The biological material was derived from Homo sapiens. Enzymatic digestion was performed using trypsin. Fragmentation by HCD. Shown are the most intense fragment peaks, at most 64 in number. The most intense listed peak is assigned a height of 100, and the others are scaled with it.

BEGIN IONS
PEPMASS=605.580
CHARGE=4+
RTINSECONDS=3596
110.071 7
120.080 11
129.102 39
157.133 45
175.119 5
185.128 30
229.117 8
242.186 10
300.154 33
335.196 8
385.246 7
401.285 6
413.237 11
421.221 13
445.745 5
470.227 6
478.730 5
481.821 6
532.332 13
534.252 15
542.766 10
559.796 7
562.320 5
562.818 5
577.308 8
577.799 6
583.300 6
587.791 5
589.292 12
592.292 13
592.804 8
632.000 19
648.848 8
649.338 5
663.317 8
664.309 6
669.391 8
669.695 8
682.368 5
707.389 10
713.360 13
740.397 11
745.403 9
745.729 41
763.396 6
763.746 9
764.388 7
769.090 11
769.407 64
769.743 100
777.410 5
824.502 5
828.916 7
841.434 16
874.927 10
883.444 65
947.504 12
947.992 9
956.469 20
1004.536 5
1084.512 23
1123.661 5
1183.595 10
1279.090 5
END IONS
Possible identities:
#1 IAN(deam)LLKPDKEIVQDGDHMIIR, confident, 99%
Matched intensity: 78%; From protein: Retinol-binding protein 1 (RBP1, P09455); Residues: 33-53; Neutral mass: 2418.291 Da; Order not shown by the fragments: P7-D8, G15-D16
What each peak is: immonium H 110.071; a2 157.133; y1 175.119; b2 185.128; internal-N(deam)L 229.117; internal-LK 242.186; b3 300.154; y5++ 335.196; a4 385.246; y3 401.285; b4 413.237; y7++ 421.221; y8-NH3++ 470.227; y8++ 478.730; y4 532.332; y9-NH3++ 534.252; y9++ 542.766; b10++ 562.320; b10++ M+1 562.818; y20++++ 577.308; y10-H2O++ 583.300; y15+++ 589.292; y10++ 592.292; y16+++ 632.000; y11++ 648.848; y5 669.391; y17+++ 669.695; y18+++ 707.389; y12++ 713.360; y19+++ 745.729; y20+++ 769.407; y20+++ M+1 769.743; y13++ 777.410; y7 841.434; y15-NH3++ 874.927; y15++ 883.444; y16++ 947.504; y8 956.469; y9 1084.512; y10 1183.595